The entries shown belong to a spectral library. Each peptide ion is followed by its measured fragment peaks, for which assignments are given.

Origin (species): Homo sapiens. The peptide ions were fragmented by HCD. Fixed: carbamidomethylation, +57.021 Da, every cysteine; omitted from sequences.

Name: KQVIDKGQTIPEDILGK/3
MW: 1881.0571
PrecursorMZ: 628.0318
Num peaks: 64
120.082 16 b2-H2O++
129.104 86 y1-H2O+
130.088 11 y1-NH3+
134.995 6
136.078 11
147.115 17 y1+
175.120 6
183.115 8
186.090 7
186.126 11 y2-H2O+
187.146 93
199.110 4
200.142 11
201.126 3
204.137 24 y2+
208.074 9
215.141 20
227.105 9
228.137 8
229.121 4
239.152 3 b2-H2O+
240.137 12 b2-NH3+
244.132 6
246.183 3
249.125 3
257.163 4 b2+
279.138 9
317.222 19 y3+
330.169 8
339.205 7 b3-NH3+
342.134 26 internal PED
356.233 6 b3+
401.220 4
427.224 11
430.309 12 y4+
455.216 16 internal IPED
469.319 8 b4+
472.260 3
540.309 7
545.333 7 y5+
568.300 12 internal PEDIL
584.351 10 b5+
625.338 7
643.348 11
727.397 3
752.407 4
753.423 9 y7-H2O+
771.434 100 y7+
813.973 4
835.442 7
853.456 4
855.499 7
863.414 13
870.480 6
877.504 3 y16++
884.512 8 y8+
899.529 49
901.528 7
930.523 9
985.561 9 y9+
1039.317 7
1040.324 13
1041.313 16
1111.651 8 b10+
Estimated probability: 0.99

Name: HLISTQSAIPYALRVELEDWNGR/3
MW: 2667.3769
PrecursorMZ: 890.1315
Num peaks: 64
199.145 8
215.139 3 internal EL-CO
223.155 57 a2+
227.176 4 internal LI
234.145 3
243.134 3 internal EL
251.150 92 b2+
254.150 4 internal SAI-H2O
272.160 14 internal SAI
330.166 3
335.193 9
342.178 4
346.223 30 b3-H2O+
364.235 25 b3+
451.267 9 b4+
482.262 4
500.273 7
532.263 25 y4+
611.309 4
640.864 7
647.285 7 y5+
661.354 8
662.344 7
698.374 3 b13++
754.923 8
805.451 17
811.420 3
813.401 4
859.438 22 y14++
868.458 11
881.500 6 b16-H2O++
884.136 8 precursor-H2O+++
915.985 3 y15++
923.490 3
924.482 3
951.509 16 b9+
951.998 3
967.517 13
995.011 21 y17++
1015.049 3
1050.539 8 y18-NH3++
1059.047 11 y18++
1080.599 9
1085.515 3
1102.531 7
1109.573 24 y19++
1130.579 3
1144.067 3 y20-H2O++
1153.085 76 y20++
1167.042 3
1167.647 23
1169.692 4
1173.584 7
1200.605 3 y21-H2O++
1201.118 8 y21-NH3++
1209.629 100 y21++
1266.173 17 y22++
1276.687 4
1280.729 10
1395.750 21 b13+
1445.812 10
1700.857 4 y14-NH3+
1887.010 4
1887.990 4
Estimated probability: 0.99